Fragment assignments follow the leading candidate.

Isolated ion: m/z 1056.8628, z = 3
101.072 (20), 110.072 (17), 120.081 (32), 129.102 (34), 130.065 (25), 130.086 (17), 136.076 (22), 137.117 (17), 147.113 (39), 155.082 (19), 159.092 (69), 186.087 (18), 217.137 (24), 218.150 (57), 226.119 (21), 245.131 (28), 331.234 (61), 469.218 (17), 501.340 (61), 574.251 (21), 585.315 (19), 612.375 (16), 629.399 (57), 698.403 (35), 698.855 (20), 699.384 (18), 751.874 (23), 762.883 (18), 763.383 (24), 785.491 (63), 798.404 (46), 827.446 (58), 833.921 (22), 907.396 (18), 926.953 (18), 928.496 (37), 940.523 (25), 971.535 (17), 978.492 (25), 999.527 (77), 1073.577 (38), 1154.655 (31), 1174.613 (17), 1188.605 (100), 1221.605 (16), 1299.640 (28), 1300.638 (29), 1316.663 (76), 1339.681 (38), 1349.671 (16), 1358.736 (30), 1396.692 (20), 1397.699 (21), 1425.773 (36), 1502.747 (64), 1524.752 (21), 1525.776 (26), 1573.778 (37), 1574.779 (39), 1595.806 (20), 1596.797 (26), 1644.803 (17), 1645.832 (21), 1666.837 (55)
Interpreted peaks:
- imm Q, 101.072
- y1-H2O, 129.102
- y1-NH3, 130.086
- y1, 147.113
- internal-GP, 155.082
- imm W, 159.092
- internal-GQ, 186.087
- y2, 218.150
- internal-AGP, 226.119
- y3, 331.234
- internal-PWGQ, 469.218
- y5, 501.340
- b4, 585.315
- y6-NH3, 612.375
- y6, 629.399
- b5, 698.403
- b12++, 698.855
- y13++, 751.874
- b13++, 762.883
- b13++ M+1, 763.383
- y8, 785.491
- b14++, 798.404
- b6, 827.446
- b15++, 833.921
- b16++, 926.953
- b7, 928.496
- a8, 971.535
- b8, 999.527
- y10, 1073.577
- y11, 1188.605
- y12-NH3, 1299.640
- y12-NH3 M+1, 1300.638
- y12, 1316.663
- b11, 1339.681
- b12, 1396.692
- b12 M+1, 1397.699
- y13, 1502.747
- b13, 1524.752
- y14, 1573.778
- y14 M+1, 1574.779
- b14, 1595.806
- b14 M+1, 1596.797
- y15, 1644.803
- b15, 1666.837
Hits:
  LREWLETAGPWGQAAWQDC(cam)QGVQGLLAK: 99%
Monoisotopic mass: 3167.5611 Da | Precursor error: +1.7 ppm | Backbone bonds with an ion: 19 of 27 | Observed mass: 3167.567 Da | Order not fixed by the main ion series: L1-W4, G9-W11, C19-Q20, G21-V22, G24-L25

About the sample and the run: Species: Homo sapiens. The sample: extract: whole proteome; method: triplex SILAC (light/medium/heavy), basic reversed-phase fractionation, Q Exactive; silac mix: light DMSO, medium lenalidomide 1 uM, heavy lenalidomide 10 uM; fraction: 06. Enzymatic digestion was performed using trypsin. Fragmentation was done with HCD.